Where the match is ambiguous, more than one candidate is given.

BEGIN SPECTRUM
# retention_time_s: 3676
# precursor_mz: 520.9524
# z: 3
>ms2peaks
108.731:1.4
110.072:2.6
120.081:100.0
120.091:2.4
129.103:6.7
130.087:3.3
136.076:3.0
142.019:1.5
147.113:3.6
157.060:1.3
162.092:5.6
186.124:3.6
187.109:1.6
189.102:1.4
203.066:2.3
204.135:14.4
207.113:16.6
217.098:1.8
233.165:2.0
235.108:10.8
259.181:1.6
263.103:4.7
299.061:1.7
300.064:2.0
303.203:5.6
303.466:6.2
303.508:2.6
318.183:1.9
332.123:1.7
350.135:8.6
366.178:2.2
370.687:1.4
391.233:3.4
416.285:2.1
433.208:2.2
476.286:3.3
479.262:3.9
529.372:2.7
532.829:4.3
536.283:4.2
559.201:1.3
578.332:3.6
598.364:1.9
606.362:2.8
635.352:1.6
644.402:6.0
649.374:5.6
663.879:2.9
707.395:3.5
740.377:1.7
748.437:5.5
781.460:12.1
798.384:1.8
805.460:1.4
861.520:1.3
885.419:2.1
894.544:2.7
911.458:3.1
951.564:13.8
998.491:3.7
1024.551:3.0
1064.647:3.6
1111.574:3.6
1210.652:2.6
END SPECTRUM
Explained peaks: [(147.113, "y1"), (204.135, "y2"), (303.203, "y3"), (416.285, "y4"), (529.372, "y5"), (644.402, "y6"), (781.460, "y7"), (391.233, "y7++"), (894.544, "y8"), (951.564, "y9"), (476.286, "y9++"), (1064.647, "y10"), (532.829, "y10++"), (606.362, "y11++"), (663.879, "y12++"), (707.395, "y13++"), (235.108, "b2"), (350.135, "b3"), (129.103, "y1-H2O"), (130.087, "y1-NH3"), (186.124, "y2-H2O"), (187.109, "y2-NH3"), (217.098, "b2-H2O"), (332.123, "b3-H2O"), (207.113, "a2"), (203.066, "internal-SD"), (263.103, "internal-DF"), (318.183, "internal-FLG"), (366.178, "internal-IHD"), (433.208, "internal-DFLG"), (479.262, "internal-IHDL"), (110.072, "imm H"), (120.081, "imm F")]
Call: FSDFLGIHDLLVGK (99%)
PTMs: none; Theoretical neutral mass: 1559.8348 Da; Mass error: +0.4 ppm; Cleavages seen: 13 of 13; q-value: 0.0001; Observed mass: 1559.835 Da

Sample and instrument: The sample is from Drosophila melanogaster. The study examines how synthetic foldamers that mimic double-stranded DNA affect the chromatin-bound proteome, with a focus on interference with the origin recognition complex. Drosophila cells were grown with 10 µM foldamer or without foldamer for 48 h, then separated into subcellular fractions for proteomic comparison. Experimental condition: material: cultured cells; medium: Schneider's Drosophila medium; time: 48 h. Protease: trypsin. Acquisition: HCD on Q Exactive HF.